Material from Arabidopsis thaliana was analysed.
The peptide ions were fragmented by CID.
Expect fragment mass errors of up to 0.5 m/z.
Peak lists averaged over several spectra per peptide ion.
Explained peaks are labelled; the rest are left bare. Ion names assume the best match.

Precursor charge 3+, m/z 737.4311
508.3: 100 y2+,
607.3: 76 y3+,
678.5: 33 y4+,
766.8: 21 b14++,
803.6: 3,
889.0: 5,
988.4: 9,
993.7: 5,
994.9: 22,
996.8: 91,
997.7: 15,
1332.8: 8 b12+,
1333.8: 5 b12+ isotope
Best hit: [iTRAQ8plex]-NAMLAGAATGAVLSAVGK[iTRAQ8plex] (prob. 60%)